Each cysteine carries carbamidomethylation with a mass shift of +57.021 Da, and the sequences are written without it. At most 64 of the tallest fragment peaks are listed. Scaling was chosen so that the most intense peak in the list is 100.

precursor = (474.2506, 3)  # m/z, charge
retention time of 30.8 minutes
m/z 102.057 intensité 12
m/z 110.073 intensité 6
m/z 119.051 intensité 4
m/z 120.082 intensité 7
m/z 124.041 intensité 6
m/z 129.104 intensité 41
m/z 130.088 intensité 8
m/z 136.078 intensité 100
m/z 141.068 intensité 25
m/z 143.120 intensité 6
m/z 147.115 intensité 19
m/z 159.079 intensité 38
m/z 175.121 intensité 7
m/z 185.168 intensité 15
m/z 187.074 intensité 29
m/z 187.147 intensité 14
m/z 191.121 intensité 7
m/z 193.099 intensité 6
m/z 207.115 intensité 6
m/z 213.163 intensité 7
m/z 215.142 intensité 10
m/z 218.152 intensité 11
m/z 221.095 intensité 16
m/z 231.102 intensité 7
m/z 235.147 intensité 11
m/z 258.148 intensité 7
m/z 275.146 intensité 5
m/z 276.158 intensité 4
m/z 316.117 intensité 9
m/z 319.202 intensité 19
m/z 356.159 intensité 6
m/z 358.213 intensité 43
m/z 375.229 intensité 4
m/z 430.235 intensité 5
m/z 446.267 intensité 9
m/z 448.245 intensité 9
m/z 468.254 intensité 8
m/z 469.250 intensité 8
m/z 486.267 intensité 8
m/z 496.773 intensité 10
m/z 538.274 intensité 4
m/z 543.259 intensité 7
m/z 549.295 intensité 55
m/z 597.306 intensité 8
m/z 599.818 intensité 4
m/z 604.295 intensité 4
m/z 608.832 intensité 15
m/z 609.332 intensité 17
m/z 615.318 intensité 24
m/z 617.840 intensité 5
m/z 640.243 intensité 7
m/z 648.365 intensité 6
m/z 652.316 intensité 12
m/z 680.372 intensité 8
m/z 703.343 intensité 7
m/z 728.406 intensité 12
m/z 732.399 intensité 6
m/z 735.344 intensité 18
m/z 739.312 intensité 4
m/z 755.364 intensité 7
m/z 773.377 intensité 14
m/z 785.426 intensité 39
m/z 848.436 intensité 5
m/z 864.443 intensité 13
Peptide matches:
* GEEIKDTVTETAK (prob. 99%)
PTMs: none
Calculated monoisotopic mass: 1419.7093 Da
Precursor error: +14.5 ppm
Share of listed intensity explained: 40%
Bonds covered: 10 of 12
From protein: YtxH domain-containing protein (RAK27_06805, A0AAW9K207)
Protein positions: 128-140
Protein's organism: Carnobacterium maltaromaticum
Neutral mass: 1419.730 Da
Stretches of unproven order: G1-E2, D6-T7
Fragment assignments: 147.115 [y1], 218.152 [y2], 319.202 [y3], 448.245 [y4], 549.295 [y5], 648.365 [y6], 864.443 [y8], 496.773 [y9++], 617.840 [y11++], 187.074 [b2], 316.117 [b3], 773.377 [b7], 129.104 [y1-H2O], 130.088 [y1-NH3], 430.235 [y4-H2O], 608.832 [y11-H2O++], 755.364 [b7-H2O], 543.259 [b10-NH3++], 159.079 [a2], 102.057 [imm E], 609.332 [y11-H2O++ M+1]
Likely interfering peptide: YGIEQPGGK (2+), giving 221.095 [b2], 358.213 [y4], 615.318 [y6], 728.406 [y7], 785.426 [y8]

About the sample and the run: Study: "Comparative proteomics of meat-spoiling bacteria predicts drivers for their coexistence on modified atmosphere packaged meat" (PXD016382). Experimental condition: material: bacterial cells; medium: meat simulation medium; time: exponential growth phase. The proteins were cleaved with trypsin. Data were collected with HCD fragmentation on Q Exactive HF-X.